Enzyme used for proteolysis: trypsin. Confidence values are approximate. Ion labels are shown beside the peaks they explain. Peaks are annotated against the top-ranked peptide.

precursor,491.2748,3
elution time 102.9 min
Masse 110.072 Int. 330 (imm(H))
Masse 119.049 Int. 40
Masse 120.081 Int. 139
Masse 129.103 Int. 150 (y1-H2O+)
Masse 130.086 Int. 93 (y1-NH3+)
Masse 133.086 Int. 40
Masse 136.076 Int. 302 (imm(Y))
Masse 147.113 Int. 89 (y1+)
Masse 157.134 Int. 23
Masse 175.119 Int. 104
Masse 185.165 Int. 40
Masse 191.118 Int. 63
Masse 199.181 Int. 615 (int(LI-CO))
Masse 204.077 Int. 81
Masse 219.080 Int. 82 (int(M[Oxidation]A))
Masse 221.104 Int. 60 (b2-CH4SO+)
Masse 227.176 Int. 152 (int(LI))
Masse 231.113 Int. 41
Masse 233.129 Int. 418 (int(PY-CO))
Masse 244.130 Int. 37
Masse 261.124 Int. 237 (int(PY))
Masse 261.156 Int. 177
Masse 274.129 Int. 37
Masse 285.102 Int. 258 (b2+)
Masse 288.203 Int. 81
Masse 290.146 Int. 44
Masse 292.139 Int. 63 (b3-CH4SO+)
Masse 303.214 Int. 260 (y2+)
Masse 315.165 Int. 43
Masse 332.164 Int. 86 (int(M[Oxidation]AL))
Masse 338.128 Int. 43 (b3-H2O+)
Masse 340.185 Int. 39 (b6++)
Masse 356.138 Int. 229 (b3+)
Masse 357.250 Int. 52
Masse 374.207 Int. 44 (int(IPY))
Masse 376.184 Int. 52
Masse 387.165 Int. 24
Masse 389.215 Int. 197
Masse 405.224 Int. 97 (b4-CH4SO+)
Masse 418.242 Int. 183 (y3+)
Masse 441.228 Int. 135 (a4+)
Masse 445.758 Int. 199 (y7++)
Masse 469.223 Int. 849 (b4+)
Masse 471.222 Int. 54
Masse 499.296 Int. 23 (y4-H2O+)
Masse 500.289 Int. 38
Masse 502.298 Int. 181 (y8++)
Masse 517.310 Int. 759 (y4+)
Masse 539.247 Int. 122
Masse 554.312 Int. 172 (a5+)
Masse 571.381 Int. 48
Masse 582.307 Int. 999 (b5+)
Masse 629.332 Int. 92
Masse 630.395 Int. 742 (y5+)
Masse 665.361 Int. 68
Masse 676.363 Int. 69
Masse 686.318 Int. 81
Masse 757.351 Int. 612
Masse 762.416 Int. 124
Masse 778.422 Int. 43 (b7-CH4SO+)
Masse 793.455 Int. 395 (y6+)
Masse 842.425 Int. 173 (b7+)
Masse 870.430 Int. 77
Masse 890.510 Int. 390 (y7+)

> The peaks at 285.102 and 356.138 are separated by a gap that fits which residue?
Gap of 71.036 observed, consistent with residue mass 71.037 for alanine (A).

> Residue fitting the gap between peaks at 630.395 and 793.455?
Peak-to-peak difference 163.060; matches tyrosine (Y), residue mass 163.063.

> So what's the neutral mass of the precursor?
1470.803 Da, where the mass equals 3 times (m/z − 1.00728).

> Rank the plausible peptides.
HM[Oxidation]ALIPYIVDRK
Confidence: 99%